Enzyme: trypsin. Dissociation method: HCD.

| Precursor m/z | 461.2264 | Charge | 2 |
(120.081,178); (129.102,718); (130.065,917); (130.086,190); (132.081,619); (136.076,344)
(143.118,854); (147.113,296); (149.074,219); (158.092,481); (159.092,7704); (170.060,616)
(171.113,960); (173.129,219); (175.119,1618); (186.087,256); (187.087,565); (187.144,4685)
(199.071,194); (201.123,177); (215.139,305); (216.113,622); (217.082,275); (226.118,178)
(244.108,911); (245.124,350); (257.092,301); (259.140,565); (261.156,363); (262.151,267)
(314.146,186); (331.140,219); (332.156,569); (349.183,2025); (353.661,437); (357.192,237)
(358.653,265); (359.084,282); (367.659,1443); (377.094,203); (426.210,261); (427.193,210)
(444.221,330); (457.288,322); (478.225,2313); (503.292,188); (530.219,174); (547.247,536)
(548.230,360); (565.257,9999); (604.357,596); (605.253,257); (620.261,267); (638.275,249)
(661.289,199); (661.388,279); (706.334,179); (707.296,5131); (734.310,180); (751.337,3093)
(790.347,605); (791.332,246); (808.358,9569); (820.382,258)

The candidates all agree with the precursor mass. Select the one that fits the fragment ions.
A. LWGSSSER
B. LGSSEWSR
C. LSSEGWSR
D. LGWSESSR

D; LGWSESSR. Totals of matched b and y ions: 6 for A, 5 for B, 4 for C and 10 for D.

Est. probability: 99%
Peak labels: 143.118 -> a2, 158.092 -> y1-NH3, 159.092 -> imm(W), 171.113 -> b2, 175.119 -> y1, 199.071 -> internal-SE-H2O, 216.113 -> internal-GW-CO, 217.082 -> internal-SE, 244.108 -> internal-GW, 245.124 -> y2-NH3, 262.151 -> y2, 331.140 -> internal-GWS, 332.156 -> y3-NH3, 349.183 -> y3, 357.192 -> b3, 367.659 -> y6-NH3²⁺, 426.210 -> b4-H2O, 444.221 -> b4, 478.225 -> y4, 547.247 -> y5-H2O, 548.230 -> y5-NH3, 565.257 -> y5, 734.310 -> y6-NH3, 751.337 -> y6, 790.347 -> y7-H2O, 791.332 -> y7-NH3, 808.358 -> y7